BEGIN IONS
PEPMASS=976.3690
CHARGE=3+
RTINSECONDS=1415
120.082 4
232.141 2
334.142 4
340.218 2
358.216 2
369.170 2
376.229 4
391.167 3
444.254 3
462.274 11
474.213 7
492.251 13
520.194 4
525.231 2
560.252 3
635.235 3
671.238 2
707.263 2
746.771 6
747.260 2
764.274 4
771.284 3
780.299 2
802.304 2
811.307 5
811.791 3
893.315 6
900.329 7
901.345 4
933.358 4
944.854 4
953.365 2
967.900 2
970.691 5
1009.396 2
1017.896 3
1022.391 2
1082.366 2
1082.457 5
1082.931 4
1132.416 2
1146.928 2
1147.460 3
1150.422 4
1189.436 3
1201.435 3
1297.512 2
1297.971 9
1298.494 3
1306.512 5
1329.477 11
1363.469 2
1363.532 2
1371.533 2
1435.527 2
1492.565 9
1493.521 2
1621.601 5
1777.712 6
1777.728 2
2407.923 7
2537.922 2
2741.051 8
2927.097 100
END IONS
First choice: ADFGEDEEEQGVEYGNEEC[Glutathione]PYGR (prob. 90%)
Molecular formula: C119H167N31O52S2
Precursor mass error: +1.2 ppm
Explained intensity: 70%
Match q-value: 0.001
Neutral mass: 2926.085 Da
Order not fixed by the main ion series: A1-D2, G11-V12, G15-E18, P20-Y21, G22-R23
Identified fragments: {"232.141": "y2 +GR", "492.251": "y4 +PY", "900.329": "y5 +C[Glutathione]", "1329.477": "y9", "1492.565": "y10 +Y", "746.771": "y10^2", "1621.601": "y11 +E", "811.307": "y11^2", "1777.712": "y13 +GV", "953.365": "y14^2 +Q", "1017.896": "y15^2 +E", "1146.928": "y17^2 +EE", "2407.923": "y18 +D", "2741.051": "y21 +FGE", "334.142": "b3 +ADF", "391.167": "b4 +G", "520.194": "b5 +E", "635.235": "b6 +D", "764.274": "b7 +E", "893.315": "b8 +E", "1150.422": "b10 +EQ", "1306.512": "b12 +GV", "1435.527": "b13 +E", "802.304": "y11-H2O^2", "944.854": "y14-NH3^2", "1009.396": "y15-NH3^2", "1132.416": "b10-H2O", "1189.436": "b11-H2O", "970.691": "p-NH3^3", "2927.097": "p", "120.082": "F immonium"}

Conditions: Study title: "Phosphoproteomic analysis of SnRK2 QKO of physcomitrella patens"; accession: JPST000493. Proteolysis: trypsin. Run on TripleTOF 5600.